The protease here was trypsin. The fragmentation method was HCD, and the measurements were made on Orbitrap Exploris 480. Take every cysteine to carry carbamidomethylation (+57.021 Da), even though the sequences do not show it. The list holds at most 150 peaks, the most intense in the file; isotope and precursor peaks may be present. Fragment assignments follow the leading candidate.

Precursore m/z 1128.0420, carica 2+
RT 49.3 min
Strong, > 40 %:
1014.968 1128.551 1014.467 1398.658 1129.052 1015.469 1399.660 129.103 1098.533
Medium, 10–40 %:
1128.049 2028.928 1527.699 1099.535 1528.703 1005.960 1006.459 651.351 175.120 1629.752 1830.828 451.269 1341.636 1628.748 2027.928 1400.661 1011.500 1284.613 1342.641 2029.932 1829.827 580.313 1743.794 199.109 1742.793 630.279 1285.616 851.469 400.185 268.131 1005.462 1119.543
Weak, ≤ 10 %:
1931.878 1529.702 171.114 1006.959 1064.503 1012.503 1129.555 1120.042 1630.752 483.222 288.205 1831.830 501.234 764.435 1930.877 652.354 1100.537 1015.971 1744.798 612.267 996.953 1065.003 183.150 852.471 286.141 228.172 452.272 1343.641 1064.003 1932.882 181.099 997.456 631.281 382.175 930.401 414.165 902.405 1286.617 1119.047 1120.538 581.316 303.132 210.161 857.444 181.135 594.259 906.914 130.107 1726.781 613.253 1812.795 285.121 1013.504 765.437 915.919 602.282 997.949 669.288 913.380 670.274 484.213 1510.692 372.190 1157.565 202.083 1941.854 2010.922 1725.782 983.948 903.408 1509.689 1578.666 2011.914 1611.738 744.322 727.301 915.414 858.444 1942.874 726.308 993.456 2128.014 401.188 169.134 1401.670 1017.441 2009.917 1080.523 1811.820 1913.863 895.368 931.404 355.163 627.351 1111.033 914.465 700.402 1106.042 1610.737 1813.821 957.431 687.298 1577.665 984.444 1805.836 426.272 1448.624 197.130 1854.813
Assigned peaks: 175.12 y1, 288.21 y2, 451.27 y3, 580.31 y4, 651.35 y5, 764.44 y6, 851.47 y7, 1011.50 y8, 1098.53 y9, 1284.61 y10, 1341.64 y11, 1398.66 y12, 1527.70 y13, 1628.75 y14, 1742.79 y15, 1829.83 y16, 915.41 y16^2, 1930.88 y17, 2027.93 y18, 1014.47 y18^2, 1064.00 y19^2, 228.17 b2, 426.27 b4, 627.35 b6, 857.44 b8, 914.47 b9, 1157.57 b11, 1080.52 y9-18, 1509.69 y13-18, 1610.74 y14-18, 1811.82 y16-18, 1812.80 y16-17, 957.43 y17-17^2, 2009.92 y18-18, 1005.46 y18-18^2, 1005.96 y18-17^2, 210.16 b2-18, 1119.05 p-18^2, 1119.54 p-17^2, 1128.05 p^2, 169.13 VP-28 internal, 171.11 PT-28 internal, 181.10 PT-18 internal, 197.13 VP internal, 199.11 PT internal, 202.08 SN internal, 268.13 PTS-18 internal, 285.12 TSN-18 internal, 286.14 PTS internal, 303.13 TSN internal, 400.19 PTSN internal, 501.23 PTSNT internal, 630.28 PTSNTE internal, 401.19 PTSN internal M+1, 452.27 y3 M+1, 581.32 y4 M+1, 631.28 PTSNTE internal M+1, 652.35 y5 M+1, 765.44 y6 M+1, 852.47 y7 M+1, 858.44 b8 M+1, 915.92 y16^2 M+1, 1006.46 y18-17^2 M+1, 1006.96 y18-17^2 M+2, 1012.50 y8 M+1, 1013.50 y8 M+2, 1014.97 y18^2 M+1, 1015.47 y18^2 M+2, 1015.97 y18^2 M+3, 1064.50 y19^2 M+1, 1065.00 y19^2 M+2, 1099.54 y9 M+1, 1100.54 y9 M+2, 1120.04 p-17^2 M+1, 1120.54 p-17^2 M+2, 1128.55 p^2 M+1, 1129.05 p^2 M+2, 1129.56 p^2 M+3, 1285.62 y10 M+1, 1286.62 y10 M+2, 1342.64 y11 M+1, 1343.64 y11 M+2, 1399.66 y12 M+1, 1400.66 y12 M+2, 1401.67 y12 M+3, 1510.69 y13-18 M+1, 1528.70 y13 M+1, 1529.70 y13 M+2, 1611.74 y14-18 M+1, 1629.75 y14 M+1, 1630.75 y14 M+2, 1743.79 y15 M+1, 1744.80 y15 M+2, 1830.83 y16 M+1, 1831.83 y16 M+2, 1931.88 y17 M+1, 1932.88 y17 M+2, 2010.92 y18-18 M+1, 2011.91 y18-18 M+2, 2028.93 y18 M+1, 2029.93 y18 M+2
First choice: KVPTSNTEGGWSCSLAEYIR, near certain, 99%
Modifications: only the fixed ones
Monoisotopic mass: 2254.0688 Da
Precursor mass error: +0.3 ppm
Matched intensity: 89%
Observed mass: 2254.069 Da
Order not shown by the fragments: none